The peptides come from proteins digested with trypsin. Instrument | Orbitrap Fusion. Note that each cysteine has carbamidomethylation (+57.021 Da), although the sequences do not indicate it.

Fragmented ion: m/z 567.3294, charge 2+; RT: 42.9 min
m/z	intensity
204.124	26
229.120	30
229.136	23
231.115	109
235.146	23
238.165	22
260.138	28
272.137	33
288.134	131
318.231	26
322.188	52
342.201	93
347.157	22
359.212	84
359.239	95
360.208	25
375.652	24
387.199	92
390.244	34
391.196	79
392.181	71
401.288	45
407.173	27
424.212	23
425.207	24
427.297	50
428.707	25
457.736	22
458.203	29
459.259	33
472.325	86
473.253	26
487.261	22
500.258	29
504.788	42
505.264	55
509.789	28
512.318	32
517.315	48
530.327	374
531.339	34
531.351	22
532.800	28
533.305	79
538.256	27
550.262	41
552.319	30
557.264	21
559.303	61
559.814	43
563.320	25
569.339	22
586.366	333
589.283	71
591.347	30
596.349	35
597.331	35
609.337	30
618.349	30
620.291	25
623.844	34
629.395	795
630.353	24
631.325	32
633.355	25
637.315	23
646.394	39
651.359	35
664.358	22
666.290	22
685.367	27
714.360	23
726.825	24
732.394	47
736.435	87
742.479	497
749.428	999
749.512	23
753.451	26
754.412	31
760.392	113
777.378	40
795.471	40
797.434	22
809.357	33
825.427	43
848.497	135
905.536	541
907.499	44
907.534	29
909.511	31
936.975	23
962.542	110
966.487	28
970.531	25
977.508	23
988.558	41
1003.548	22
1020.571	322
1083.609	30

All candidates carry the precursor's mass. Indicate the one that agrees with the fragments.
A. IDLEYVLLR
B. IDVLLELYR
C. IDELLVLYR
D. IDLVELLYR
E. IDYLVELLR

E fits best. b and y ions matched in the spectrum: 5 for A, 3 for B, 3 for C, 4 for D and 9 for E.

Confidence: 0.99
Peak labels:
229.120 → b2
342.201 → LVE internal
392.181 → b3
401.288 → y3
505.264 → b4
512.318 → y4-H2O
530.327 → y4
629.395 → y5
742.479 → y6
905.536 → y7
1003.548 → y8-NH3
1020.571 → y8